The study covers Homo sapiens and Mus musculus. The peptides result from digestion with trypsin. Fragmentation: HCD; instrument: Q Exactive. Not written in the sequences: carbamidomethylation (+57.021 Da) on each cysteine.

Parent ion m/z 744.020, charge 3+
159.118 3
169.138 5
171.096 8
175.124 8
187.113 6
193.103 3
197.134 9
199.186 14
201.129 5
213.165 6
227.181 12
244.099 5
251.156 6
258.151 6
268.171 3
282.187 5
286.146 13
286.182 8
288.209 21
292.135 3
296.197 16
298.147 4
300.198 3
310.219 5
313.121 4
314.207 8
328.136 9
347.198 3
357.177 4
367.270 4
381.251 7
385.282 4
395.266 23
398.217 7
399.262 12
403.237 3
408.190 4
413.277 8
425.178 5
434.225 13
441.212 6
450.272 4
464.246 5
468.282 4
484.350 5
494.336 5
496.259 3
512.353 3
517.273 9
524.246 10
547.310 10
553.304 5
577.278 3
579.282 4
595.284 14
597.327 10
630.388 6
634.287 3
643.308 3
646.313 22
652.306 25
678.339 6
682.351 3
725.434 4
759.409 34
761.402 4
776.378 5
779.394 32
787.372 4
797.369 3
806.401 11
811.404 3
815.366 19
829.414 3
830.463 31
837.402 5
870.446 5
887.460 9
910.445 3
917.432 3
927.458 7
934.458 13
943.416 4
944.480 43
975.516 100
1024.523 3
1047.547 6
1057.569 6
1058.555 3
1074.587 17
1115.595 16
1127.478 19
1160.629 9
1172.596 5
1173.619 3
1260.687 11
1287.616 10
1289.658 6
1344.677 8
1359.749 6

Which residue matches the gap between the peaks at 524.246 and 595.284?
The interval measures 71.038 and matches alanine (A), residue mass 71.037.

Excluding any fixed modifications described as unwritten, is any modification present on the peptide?
Affirmative: formylation on S11.

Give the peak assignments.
{"y3": 403.237, "y4": 517.273, "y5": 646.313, "y6": 759.409, "y7": 887.460, "y8": 944.480, "y9": 1057.569, "y10": 1172.596, "y11": 1287.616, "b4": 425.178, "b5": 524.246, "b6": 595.284, "b6++": 298.147, "b7": 652.306, "b8": 815.366, "b8++": 408.190, "b9": 943.416, "y7-NH3": 870.446, "y8-NH3": 927.458, "b6-H2O": 577.278, "b7-H2O": 634.287, "b8-H2O": 797.369, "a8": 787.372, "int(LEN)": 357.177}

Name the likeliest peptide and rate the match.
HSAEVAGYQDS[Formyl]IGQLENDLR [good, 90%]

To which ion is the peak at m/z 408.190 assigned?
Assignment for m/z 408.190: b8++, i.e. the first 8 residues (HSAEVAGY), charge 2+.

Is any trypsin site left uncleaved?
None present.

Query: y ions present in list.
y3, y4, y5, y6, y7, y8, y9, y10 and y11.

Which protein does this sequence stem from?
Alpha-internexin (INA, Q16352, Homo sapiens), residues 347 to 366.